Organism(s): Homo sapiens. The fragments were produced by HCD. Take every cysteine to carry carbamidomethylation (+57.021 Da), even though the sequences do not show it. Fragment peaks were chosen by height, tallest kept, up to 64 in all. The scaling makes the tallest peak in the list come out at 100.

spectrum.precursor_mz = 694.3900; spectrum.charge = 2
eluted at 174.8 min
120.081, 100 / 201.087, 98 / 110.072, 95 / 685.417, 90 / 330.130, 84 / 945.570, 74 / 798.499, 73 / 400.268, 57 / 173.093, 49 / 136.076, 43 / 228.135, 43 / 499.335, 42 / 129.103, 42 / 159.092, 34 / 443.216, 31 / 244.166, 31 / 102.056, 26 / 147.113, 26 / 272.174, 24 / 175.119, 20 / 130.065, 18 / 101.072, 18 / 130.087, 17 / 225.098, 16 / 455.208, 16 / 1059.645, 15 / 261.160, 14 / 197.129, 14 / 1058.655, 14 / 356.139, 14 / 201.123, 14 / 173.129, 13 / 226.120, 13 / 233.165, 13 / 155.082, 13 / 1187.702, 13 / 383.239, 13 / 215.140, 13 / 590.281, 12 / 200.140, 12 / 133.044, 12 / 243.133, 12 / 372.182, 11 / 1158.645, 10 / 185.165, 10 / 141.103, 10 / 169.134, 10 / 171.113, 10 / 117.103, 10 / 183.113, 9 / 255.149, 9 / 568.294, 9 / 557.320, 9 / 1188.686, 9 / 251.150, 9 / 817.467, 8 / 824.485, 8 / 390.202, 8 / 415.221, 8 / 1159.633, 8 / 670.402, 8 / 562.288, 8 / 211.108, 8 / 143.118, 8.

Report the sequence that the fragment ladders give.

Precursor m/z 694.3900, charge 2+, neutral mass 1386.765 Da.

y series (read from the C-terminus; start 19.018, water plus a proton):
y1 147.113: +128.095 = K
y3 400.268: +253.155 = perhaps P + R (order unknown)
y4 499.335: +99.067 = V
y5 685.417: +186.082 = W
y6 798.499: +113.082 = L/I
y7 945.570: +147.071 = F
y8 1058.655: +113.085 = L/I
y9 1187.702: +129.047 = E
Step from the final y ion to the whole peptide (MH+): 200.07 = perhaps A + E (order unknown)

Reading the b ions from the N-terminus, with a proton (1.007) as the start:
b2 201.087: +200.080 = perhaps A + E (order unknown)
b3 330.130: +129.043 = E
b4 443.216: +113.086 = L/I
b5 590.281: +147.065 = F

Sequence with mass gaps: [200.080 Da]ELFLWV[253.155 Da]K. Each L may be isoleucine.

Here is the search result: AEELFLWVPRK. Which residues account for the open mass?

200.080: AE, 200.080 by calculation
253.155: PR, 253.154 by calculation
Whole peptide: calculated 1386.766 Da, measured 1386.765.

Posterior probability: 99%
Fragment annotation:
120.081  imm. F
201.087  b2
685.417  y5
330.130  b3
945.570  y7
798.499  y6
400.268  y3
173.093  a2
499.335  y4
129.103  y1-H2O
159.092  imm. W
443.216  b4
102.056  imm. E
147.113  y1
130.087  y1-NH3
261.160  internal-LF
197.129  internal-VP
1058.655  y8
233.165  internal-LF-CO
1187.702  y9
383.239  y3-NH3
215.140  internal-EL-CO
590.281  b5
243.133  internal-EL
169.134  internal-VP-CO
390.202  internal-ELF
415.221  a4
562.288  a5